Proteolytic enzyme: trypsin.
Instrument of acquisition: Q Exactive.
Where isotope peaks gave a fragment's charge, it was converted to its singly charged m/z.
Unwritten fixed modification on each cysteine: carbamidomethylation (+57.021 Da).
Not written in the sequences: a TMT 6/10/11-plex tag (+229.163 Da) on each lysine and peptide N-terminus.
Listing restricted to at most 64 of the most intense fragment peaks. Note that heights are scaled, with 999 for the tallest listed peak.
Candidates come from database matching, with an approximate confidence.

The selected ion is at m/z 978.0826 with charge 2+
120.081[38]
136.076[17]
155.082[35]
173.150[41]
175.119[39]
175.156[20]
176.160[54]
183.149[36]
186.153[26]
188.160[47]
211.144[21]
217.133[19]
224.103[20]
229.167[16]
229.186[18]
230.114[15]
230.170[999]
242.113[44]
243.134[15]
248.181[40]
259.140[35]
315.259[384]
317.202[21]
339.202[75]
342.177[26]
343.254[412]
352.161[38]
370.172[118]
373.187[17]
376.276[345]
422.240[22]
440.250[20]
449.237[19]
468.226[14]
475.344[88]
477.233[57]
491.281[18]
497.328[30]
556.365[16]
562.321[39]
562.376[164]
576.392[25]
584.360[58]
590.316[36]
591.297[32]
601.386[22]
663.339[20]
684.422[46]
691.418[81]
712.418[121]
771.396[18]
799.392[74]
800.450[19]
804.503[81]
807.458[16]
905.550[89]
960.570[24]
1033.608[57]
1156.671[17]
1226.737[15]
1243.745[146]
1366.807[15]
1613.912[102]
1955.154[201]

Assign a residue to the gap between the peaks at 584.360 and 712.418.
With a residue mass of 128.059, glutamine (Q) matches the gap of 128.058.

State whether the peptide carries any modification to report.
Nope.

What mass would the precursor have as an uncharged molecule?
Mass (neutral) 1954.151 Da, computed as (m/z − 1.00728) × 2.

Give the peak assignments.
internal-PG 155.082
internal-PL-CO 183.149
internal-PL 211.144
internal-PGS-H2O 224.103
internal-QT 230.114
cleaved tag 230.170
internal-PGS 242.113
internal-LE 243.134
a1 315.259
internal-QPL 339.202
b1 343.254
internal-PGSQ 370.172
y1 376.276
internal-PLQT 440.250
y2 475.344
b3 497.328
a4 556.365
y3 562.376
b4 584.360
a5 684.422
y4 691.418
b5 712.418
y5 804.503
y6 905.550
y7 1033.608
y9 1243.745
precursor 1955.154

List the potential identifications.
LPGSQPLQTLESVK
Estimated probability: 99%

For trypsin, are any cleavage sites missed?
It has none.

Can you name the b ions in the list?
b1, b3, b4 and b5.

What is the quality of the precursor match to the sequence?
The m/z calculates to 978.0825, so the error is +0.1 ppm.

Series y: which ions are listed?
y1, y2, y3, y4, y5, y6, y7 and y9.